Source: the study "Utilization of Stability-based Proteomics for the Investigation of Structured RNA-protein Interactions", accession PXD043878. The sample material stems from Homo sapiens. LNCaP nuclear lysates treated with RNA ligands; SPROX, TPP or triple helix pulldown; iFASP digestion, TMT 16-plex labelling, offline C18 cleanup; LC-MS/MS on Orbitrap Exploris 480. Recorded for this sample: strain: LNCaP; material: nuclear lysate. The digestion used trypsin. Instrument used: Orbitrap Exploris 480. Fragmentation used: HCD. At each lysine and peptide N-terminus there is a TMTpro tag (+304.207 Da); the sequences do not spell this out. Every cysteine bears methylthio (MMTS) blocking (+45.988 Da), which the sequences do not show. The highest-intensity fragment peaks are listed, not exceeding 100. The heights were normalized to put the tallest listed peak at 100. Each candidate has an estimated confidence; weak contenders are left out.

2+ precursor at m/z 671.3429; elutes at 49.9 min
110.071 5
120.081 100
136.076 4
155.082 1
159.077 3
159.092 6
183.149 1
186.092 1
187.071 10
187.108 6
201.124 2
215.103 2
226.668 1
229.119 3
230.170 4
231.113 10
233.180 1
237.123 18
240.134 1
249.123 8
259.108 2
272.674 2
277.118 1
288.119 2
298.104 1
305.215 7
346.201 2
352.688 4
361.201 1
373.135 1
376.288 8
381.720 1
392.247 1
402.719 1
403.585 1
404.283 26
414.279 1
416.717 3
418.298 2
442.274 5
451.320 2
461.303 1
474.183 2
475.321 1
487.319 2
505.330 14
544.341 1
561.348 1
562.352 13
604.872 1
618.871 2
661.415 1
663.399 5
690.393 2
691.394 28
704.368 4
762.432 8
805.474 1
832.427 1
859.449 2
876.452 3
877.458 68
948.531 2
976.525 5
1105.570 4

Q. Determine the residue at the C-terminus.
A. Alanine, symbol A.

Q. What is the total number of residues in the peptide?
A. 10 residues long.

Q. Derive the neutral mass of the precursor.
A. First m/z − 1.00728, then × 2: 1340.671 Da.

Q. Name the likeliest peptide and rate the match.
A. VTGEADVEFA
Estimated probability: 99%
Other candidates: none in contention

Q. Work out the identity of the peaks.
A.
y2	237.123
b1	404.283
b2	505.330
b3	562.352
b4	691.394
b5	762.432
b6	877.458
b7	976.525
b8	1105.570
b2-18	487.319
b3-18	544.341
b6-18	859.449
a1	376.288
a4	663.399
a7	948.531
internal TG	159.077
internal GE	187.071
internal DV-28	187.108
internal VE-28	201.124
internal DV	215.103
internal VE	229.119
internal EF-28	249.123
internal EF-18	259.108
internal EF	277.118
internal TGE	288.119
internal GEAD	373.135
immonium F	120.081
whole tag	305.215

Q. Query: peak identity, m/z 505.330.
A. For m/z 505.330, the assignment is b2: the first 2 residues (VT), charge 1+.

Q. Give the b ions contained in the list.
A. b1, b2, b3, b4, b5, b6, b7 and b8.